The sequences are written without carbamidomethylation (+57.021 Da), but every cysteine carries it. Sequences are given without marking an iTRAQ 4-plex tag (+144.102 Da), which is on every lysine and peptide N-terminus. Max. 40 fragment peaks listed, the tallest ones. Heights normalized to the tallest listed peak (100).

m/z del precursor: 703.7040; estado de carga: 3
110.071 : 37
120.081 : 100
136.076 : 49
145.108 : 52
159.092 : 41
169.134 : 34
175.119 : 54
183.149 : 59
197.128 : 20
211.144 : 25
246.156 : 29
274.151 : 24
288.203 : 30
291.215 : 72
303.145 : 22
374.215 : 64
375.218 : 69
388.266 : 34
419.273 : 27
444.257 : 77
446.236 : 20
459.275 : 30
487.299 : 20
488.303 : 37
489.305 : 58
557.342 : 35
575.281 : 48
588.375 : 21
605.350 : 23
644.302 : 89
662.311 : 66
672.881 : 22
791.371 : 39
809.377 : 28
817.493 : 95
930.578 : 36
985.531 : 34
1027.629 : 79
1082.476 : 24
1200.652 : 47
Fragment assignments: y7 at 817.49, y8 +I at 930.58, y9 +P at 1027.63, b1 +E at 274.15, b3 +AT at 446.24, b4 +E at 575.28, b5 +S at 662.31, b6 +F at 809.38, b9 +ASD at 1082.48, b5-18 at 644.30, b6-18 at 791.37, a1 at 246.16, int. PV-28 at 169.13, int. PI-28 at 183.15, int. PV at 197.13, int. PI at 211.14, immonium F at 120.08, immonium Y at 136.08, cleaved tag at 145.11
Proposed peptides:
1. EATESFASDPILYRPVAV | 0.90
PTMs: only the fixed ones; Theoretical neutral mass: 2108.0912 Da; Precursor error: -0.5 ppm; Intensity explained: 52%; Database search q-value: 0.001; Protein match: Pyruvate kinase PKM (Pkm, P52480); Protein's organism: Mus musculus; Neutral mass: 2108.090 Da; Peptide ends: one end was not made by the enzyme; Stretches of unproven order: A2-T3, A7-D9, L12-V18

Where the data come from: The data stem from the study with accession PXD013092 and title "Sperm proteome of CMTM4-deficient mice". The sample analysed here came from Mus musculus. Conditions of this sample: material: sperm; itraq mix: Cmtm4 knockout and wild type. Proteins were subjected to digestion with trypsin. The instrument used was Q Exactive.